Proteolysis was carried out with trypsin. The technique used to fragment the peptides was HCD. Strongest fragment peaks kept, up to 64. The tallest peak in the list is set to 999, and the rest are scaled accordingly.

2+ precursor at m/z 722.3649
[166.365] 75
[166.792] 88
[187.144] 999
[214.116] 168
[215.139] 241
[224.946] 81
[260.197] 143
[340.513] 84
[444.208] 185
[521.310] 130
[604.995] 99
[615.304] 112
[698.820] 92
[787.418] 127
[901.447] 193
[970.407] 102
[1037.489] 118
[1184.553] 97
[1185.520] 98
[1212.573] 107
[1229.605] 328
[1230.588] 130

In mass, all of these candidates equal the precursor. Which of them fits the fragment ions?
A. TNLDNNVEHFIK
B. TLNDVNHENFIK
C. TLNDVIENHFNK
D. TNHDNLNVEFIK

Answer: B (TLNDVNHENFIK). Matched ions (b and y): 3 for A, 9 for B, 5 for C and 2 for D.

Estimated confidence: 0.99
Peak assignments: a2 187.144, y10 1229.605, b2 215.139, y7 901.447, b4 444.208, y2 260.197, y4 521.310, y6 787.418, y10²⁺ 615.304, y10-NH3 1212.573, b10 1184.553